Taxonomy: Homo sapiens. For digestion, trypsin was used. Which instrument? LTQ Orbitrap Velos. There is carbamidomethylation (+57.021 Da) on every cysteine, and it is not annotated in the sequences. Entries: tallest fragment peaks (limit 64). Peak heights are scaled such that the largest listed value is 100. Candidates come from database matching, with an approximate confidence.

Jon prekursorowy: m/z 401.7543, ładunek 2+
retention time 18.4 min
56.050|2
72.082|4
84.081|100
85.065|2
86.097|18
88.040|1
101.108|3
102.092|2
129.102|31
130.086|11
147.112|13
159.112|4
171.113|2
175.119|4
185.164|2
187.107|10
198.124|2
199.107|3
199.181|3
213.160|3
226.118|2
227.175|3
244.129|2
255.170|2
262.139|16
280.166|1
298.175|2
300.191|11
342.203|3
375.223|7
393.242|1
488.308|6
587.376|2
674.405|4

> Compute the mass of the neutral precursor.
The calculation (m/z − 1.00728) × 2 returns 801.494 Da.

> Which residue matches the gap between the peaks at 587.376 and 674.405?
Gap: 87.029 | Match: serine (S) | Residue mass: 87.032

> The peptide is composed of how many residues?
7 residues long.

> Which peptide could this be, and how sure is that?
KSVLLDK
Conf.: 99%
Not ruled out: none close

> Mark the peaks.
147.112 [y_1], 262.139 [y_2], 375.223 [y_3], 488.308 [y_4], 587.376 [y_5], 674.405 [y_6], 129.102 [y_1-H2O], 130.086 [y_1-NH3], 244.129 [y_2-H2O], 198.124 [b_2-H2O], 199.107 [b_2-NH3], 298.175 [b_3-NH3], 101.108 [a_1], 393.242 [parent-NH3++], 300.191 [internal-SVL], 342.203 [internal-LLD], 72.082 [Imm-V], 84.081 [Imm-K-NH3], 86.097 [Imm-L/I], 88.040 [Imm-D]

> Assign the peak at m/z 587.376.
Peak m/z 587.376 -> y_5: the last 5 residues (VLLDK), charge 1+.

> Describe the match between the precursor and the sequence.
The expected m/z is 401.7553, making the error -2.4 ppm.